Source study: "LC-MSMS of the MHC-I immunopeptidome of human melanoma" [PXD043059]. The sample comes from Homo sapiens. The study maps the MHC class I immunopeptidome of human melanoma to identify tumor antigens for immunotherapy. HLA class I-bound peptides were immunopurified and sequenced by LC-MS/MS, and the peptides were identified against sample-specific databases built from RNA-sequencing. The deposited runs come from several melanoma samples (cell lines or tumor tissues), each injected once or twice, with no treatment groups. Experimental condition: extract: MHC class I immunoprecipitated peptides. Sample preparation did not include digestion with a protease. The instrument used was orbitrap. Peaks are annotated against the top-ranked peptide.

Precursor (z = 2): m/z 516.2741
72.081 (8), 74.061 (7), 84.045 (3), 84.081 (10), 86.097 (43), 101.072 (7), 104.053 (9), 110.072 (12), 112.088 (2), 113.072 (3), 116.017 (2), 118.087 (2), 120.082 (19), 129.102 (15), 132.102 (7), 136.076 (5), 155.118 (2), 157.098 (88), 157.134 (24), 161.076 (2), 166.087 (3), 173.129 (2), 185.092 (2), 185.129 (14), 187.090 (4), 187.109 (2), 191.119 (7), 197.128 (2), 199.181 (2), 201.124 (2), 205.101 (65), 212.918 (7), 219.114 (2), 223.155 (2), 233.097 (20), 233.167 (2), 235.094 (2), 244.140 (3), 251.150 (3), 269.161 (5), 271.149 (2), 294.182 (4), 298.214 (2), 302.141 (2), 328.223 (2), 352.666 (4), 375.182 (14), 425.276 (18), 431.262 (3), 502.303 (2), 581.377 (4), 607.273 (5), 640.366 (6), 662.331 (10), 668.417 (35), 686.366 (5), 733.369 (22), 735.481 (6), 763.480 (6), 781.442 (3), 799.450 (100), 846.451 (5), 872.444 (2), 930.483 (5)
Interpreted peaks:
mz,ion
72.081,imm V
74.061,a1+
86.097,imm L/I
104.053,imm M
112.088,imm R-NH3
132.102,y1+
197.128,internal PV
205.101,a2+
233.097,b2+
244.140,internal SR
294.182,internal PPV
328.223,y3+
352.666,b6++
375.182,internal MSR
425.276,y4+
581.377,y5+
607.273,b5+
668.417,y6+
781.442,y7-H2O+
799.450,y7+
930.483,y8+
Best candidate: TMMSRPPVL
ID confidence: 0.99
Other candidates: none in contention
Modified residues: none
Theoretical neutral mass: 1030.5304 Da
Error: +3.2 ppm
Bonds covered: 7 of 8
From protein: Protein wntless homolog (WLS, Q5T9L3)
Protein positions: 257-265
Protein's organism: Homo sapiens
Observed mass: 1030.534 Da
Order taken from the database: P7-V8